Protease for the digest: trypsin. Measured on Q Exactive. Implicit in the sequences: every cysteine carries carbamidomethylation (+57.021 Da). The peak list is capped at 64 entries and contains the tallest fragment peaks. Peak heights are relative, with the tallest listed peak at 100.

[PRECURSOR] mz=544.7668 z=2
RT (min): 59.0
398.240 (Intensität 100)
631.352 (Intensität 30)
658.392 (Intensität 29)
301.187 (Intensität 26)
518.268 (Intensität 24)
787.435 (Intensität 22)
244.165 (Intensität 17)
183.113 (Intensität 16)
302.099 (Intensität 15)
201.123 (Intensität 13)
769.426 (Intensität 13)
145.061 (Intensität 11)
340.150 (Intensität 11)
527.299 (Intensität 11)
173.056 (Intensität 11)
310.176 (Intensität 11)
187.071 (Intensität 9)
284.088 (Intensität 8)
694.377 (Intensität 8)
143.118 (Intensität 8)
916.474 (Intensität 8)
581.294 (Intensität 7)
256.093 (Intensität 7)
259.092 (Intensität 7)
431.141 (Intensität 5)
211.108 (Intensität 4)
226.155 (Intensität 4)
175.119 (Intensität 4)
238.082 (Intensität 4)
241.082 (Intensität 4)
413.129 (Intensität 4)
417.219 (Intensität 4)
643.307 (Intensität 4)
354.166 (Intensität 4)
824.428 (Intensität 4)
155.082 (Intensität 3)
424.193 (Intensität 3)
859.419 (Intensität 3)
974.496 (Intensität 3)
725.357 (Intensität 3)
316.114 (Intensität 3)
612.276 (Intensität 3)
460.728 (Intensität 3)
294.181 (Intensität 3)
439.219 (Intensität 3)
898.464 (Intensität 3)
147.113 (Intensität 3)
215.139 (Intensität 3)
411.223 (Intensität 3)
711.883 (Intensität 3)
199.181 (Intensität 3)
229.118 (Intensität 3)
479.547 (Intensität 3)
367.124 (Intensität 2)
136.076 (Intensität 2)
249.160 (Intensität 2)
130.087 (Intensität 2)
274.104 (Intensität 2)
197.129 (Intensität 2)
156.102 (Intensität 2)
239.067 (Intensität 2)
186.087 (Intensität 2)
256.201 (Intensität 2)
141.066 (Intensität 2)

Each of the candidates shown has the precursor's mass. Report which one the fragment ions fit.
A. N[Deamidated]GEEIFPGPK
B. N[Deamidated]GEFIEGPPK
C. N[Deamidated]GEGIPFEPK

Answer A: N[Deamidated]GEEIFPGPK.

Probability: 98%
Explained peaks: 130.087 y1-NH3, 145.061 a2, 147.113 y1, 155.082 int. PG, 173.056 b2, 187.071 int. GE, 226.155 y2-H2O, 241.082 int. EE-H2O, 244.165 y2, 259.092 int. EE, 274.104 a3, 284.088 b3-H2O, 301.187 y3, 302.099 b3, 316.114 int. GEE, 398.240 y4, 413.129 b4-H2O, 431.141 b4, 658.392 y6, 769.426 y7-H2O, 787.435 y7, 898.464 y8-H2O, 916.474 y8